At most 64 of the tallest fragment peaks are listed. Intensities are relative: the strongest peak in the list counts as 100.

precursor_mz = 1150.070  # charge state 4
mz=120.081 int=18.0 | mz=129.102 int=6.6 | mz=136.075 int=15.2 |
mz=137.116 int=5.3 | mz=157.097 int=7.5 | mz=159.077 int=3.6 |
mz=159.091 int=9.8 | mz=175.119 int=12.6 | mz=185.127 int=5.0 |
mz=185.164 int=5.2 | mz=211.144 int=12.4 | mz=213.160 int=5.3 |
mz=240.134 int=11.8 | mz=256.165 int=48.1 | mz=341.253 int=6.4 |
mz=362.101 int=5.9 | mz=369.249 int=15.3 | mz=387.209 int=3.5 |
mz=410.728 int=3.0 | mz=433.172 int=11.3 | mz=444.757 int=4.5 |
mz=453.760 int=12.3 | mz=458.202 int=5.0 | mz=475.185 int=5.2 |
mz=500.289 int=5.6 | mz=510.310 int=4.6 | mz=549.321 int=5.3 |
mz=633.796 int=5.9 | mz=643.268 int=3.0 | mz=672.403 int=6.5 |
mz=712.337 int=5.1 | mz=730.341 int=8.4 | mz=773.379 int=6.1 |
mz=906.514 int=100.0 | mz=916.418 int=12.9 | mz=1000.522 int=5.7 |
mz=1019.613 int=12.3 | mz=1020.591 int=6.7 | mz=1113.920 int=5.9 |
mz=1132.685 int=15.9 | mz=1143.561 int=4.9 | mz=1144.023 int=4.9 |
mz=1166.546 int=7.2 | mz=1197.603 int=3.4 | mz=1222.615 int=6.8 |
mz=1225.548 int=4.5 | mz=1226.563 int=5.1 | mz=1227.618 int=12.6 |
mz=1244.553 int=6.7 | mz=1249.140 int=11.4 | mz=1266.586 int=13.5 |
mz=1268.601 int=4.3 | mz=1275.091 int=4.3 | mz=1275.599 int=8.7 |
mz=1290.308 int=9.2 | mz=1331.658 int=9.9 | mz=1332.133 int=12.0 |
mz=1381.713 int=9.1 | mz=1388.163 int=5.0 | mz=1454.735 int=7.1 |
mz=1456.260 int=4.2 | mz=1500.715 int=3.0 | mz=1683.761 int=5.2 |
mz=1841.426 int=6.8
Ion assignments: y1 at 175.119, y6 at 672.403, y8 at 906.514, y8(2+) at 453.760, y10 at 1132.685, y21(2+) at 1249.140, y24(2+) at 1454.735, y31(3+) at 1227.618, b2 at 157.097, b3 at 256.165, b4 at 369.249, b5 at 500.289, b7 at 730.341, b8 at 916.418, y8-18(2+) at 444.757, b7-18 at 712.337, a2 at 129.102, a4 at 341.253, internal-VI-28 at 185.164, internal-IP at 211.144, internal-VI at 213.160, internal-MDD at 362.101, internal-PGYD at 433.172, internal-IMDD at 475.185, immonium F at 120.081, immonium Y at 136.075, immonium W at 159.091
Best match: GVVIMDDWPGYDLNLFTYPQHYYGDLEYVLIPHGIIVDR via the M+1 peak [0.50]; GVVIMDDWPGYDLN[+0.9840]LFTYPQHYYGDLEYVLIPHGIIVDR [0.35]
A deamidated peptide is hard to tell from a heavier isotope of the unmodified one.
Protein: Phosphoribosyltransferase domain-containing protein 1 (PRTFDC1, Q9NRG1) | Measured neutral mass: 4596.251 Da (M+1 peak)

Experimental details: Species of origin: Homo sapiens. Experimental condition: material: cells. Digestion was done with trypsin. Fragmentation was done with HCD.